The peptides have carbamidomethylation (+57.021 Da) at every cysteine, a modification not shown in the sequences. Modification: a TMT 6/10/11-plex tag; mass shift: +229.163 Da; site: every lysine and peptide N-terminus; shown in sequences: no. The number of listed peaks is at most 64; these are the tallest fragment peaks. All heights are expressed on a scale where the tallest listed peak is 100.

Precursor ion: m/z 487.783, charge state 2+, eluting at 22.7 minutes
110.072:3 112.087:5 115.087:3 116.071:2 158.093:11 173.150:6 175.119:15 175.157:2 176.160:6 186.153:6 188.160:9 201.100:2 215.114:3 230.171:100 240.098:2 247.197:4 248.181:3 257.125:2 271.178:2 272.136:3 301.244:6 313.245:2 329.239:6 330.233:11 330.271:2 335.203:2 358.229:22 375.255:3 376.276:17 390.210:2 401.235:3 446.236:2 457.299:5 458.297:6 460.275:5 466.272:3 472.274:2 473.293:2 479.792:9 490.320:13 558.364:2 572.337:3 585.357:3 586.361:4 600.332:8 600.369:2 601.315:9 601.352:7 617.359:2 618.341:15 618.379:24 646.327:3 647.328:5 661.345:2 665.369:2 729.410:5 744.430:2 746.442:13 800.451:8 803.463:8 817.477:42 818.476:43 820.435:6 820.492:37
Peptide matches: no confident match

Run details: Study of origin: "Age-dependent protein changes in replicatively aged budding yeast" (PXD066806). Sample organism: Saccharomyces cerevisiae. Recorded for this sample: strain: BY4743 (diploid); material: isolated nuclei. Proteolysis: trypsin. Run on Q Exactive.